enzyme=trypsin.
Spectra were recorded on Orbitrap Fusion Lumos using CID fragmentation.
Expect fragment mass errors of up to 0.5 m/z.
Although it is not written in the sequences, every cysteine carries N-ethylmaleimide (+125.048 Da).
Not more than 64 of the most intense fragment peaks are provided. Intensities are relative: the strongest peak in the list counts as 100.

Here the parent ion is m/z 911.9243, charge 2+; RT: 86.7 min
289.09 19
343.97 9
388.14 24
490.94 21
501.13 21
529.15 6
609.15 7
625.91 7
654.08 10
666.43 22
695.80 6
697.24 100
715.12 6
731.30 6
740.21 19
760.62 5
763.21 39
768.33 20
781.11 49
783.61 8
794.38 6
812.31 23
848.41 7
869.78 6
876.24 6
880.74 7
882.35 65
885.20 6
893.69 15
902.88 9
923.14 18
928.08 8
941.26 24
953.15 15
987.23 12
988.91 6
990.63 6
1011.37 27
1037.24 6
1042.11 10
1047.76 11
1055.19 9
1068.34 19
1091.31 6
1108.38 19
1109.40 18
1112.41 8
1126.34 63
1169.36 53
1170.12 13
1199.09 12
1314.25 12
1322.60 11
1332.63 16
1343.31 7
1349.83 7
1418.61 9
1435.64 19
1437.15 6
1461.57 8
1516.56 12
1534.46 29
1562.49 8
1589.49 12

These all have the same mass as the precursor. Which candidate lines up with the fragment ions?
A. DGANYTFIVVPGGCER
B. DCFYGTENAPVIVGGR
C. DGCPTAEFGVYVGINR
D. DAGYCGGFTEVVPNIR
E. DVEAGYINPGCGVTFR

Option B.

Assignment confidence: 99%
What each peak is:
ion	m/z
y3	289.09
y4	388.14
y5	501.13
y7	697.24
y8	768.33
y9	882.35
y10	1011.37
y11	1112.41
y12	1169.36
y13	1332.63
y14^2	740.21
b2	343.97
b3	490.94
b4	654.08
b6	812.31
b7	941.26
b8	1055.19
b9	1126.34
b11	1322.60
b12	1435.64
b13	1534.46
y14-18	1461.57
y14-18^2	731.30
b6-18	794.38
b7-18	923.14
b8-18	1037.24
b9-18	1108.38
b13-18	1516.56
a4	625.91
prec-18^2	902.88